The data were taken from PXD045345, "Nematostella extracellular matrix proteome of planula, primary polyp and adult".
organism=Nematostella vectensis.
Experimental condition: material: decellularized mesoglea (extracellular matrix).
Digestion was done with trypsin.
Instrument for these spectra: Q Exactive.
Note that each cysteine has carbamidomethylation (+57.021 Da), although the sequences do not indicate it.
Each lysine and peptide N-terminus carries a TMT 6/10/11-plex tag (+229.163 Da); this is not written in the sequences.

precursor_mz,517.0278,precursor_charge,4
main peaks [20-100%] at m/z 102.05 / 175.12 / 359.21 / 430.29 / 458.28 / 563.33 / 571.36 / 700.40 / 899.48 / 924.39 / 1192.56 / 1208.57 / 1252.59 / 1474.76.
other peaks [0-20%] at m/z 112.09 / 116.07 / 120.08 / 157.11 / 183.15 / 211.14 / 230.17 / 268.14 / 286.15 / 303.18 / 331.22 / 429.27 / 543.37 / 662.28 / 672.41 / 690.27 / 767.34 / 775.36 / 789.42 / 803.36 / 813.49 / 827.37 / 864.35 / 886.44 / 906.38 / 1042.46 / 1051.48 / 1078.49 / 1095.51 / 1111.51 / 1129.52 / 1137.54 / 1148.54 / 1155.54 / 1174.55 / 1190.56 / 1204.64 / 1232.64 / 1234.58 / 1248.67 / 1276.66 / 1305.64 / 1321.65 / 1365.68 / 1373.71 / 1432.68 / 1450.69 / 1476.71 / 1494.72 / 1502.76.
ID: not identified
Observed mass: 2064.082 Da